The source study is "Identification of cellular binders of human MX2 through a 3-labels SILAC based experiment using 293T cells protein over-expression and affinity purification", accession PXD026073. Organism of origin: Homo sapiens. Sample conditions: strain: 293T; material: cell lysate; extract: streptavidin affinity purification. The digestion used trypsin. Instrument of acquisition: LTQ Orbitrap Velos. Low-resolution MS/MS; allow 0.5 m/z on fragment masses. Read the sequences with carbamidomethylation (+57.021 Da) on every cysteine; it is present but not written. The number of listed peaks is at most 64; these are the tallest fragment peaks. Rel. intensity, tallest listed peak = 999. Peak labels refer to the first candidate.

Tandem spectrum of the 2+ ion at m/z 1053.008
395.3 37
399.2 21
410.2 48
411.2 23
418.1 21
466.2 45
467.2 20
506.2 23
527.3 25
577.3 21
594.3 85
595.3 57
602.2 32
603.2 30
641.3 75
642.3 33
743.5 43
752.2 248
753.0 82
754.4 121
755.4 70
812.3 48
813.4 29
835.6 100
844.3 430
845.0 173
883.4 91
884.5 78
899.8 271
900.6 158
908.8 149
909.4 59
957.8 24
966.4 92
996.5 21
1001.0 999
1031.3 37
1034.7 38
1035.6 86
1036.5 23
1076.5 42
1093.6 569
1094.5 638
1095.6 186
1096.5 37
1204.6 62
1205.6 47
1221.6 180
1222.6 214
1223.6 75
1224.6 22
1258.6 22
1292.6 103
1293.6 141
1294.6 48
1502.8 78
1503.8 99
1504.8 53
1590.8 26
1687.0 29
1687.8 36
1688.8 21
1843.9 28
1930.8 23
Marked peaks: [(399.2, "y3+"), (527.3, "y4+"), (641.3, "y5+"), (754.4, "y6+"), (883.4, "y7+"), (996.5, "y8+"), (1093.6, "y9+"), (1221.6, "y10+"), (1292.6, "y11+"), (1502.8, "y13+"), (752.2, "y13++"), (1687.0, "y15+"), (844.3, "y15++"), (908.8, "y16++"), (603.2, "b5+"), (813.4, "b7+"), (1222.6, "b11+"), (1843.9, "b16+"), (1076.5, "y9-NH3+"), (966.4, "y17++ or b17++"), (642.3, "y5+ isotope"), (755.4, "y6+ isotope"), (1223.6, "b11+ isotope"), (1687.8, "y15+ isotope")]
Match: (carb)-MDEPSPLAQPLELNQHSR
Conf.: probable, 85%
Mods: carbamylation on the N-terminus
Theoretical neutral mass: 2104.0008 Da
Explained intensity: 41%
Bonds covered: 13 of 17
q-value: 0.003
Taxon: Homo sapiens